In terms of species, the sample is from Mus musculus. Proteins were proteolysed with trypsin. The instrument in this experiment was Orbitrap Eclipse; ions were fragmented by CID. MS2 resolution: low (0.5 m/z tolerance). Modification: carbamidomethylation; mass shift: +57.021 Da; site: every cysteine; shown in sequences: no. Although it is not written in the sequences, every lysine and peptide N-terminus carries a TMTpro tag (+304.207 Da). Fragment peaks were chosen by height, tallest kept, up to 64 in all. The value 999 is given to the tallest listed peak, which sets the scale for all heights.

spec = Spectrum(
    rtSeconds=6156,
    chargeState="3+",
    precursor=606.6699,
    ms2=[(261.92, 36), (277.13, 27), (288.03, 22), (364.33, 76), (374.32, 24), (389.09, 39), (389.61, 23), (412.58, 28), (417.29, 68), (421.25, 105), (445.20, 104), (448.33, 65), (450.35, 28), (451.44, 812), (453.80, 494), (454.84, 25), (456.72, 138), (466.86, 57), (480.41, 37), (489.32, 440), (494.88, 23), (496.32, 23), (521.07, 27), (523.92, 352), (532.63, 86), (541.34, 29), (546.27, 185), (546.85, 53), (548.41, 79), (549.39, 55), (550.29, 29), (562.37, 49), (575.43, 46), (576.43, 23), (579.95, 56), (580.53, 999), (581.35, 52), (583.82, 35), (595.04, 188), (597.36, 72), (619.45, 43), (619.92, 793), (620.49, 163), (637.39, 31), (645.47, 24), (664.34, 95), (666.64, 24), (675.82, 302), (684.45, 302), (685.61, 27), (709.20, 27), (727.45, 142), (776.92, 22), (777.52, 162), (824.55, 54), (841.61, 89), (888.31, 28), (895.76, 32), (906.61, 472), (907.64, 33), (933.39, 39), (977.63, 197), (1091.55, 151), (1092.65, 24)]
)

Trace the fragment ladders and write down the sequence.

Charge 3+ and m/z 606.6699 put the neutral mass of the precursor at 1816.988 Da.

Reading the y ions from the C-terminus, with water plus a proton (19.018) as the start:
y1 451.44: +432.42 = K(+304.21)
y2 580.53: +129.09 = E
y3 727.45: +146.92 = F
y4 841.61: +114.16 = N
Between the last y ion and the whole peptide (MH+): 976.39 = an unread stretch

b series (read from the N-terminus; start 1.007, a proton):
b? 664.34: +663.33 = an unread stretch
b? 777.52: +113.18 = L/I
b? 906.61: +129.09 = E
b? 977.63: +71.02 = A
b? 1091.55: +113.92 = N
From: last b ion; to: whole peptide (MH+ - H2O); difference: 708.43 = an unread stretch

Combined: <663.33>LEANFEK. These steps give only the mass of each gap. Mass does not tell L from I, so L stands for either.

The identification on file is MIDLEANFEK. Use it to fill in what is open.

Gap 663.33 -> (tmtpro)-MID (663.359)
The whole peptide comes to 1816.989 Da, against 1816.988 measured.

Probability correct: 99%
Matched peaks: 580.53 [y2] | 451.44 [y1] | 619.92 [b8(2+)] | 453.80 [b5(2+)] | 906.61 [b5] | 489.32 [b6(2+)] | 684.45 [b9(2+)] | 977.63 [b6] | 546.27 [b7(2+)] | 777.52 [b4] | 1091.55 [b7] | 727.45 [y3] | 456.72 [y5(2+)] | 421.25 [y4(2+)] | 664.34 [b3] | 841.61 [y4] | 364.33 [y3(2+)] | 824.55 [y4-NH3] | 581.35 [y2 M+1] | 907.64 [b5 M+1] | 1092.65 [b7 M+1]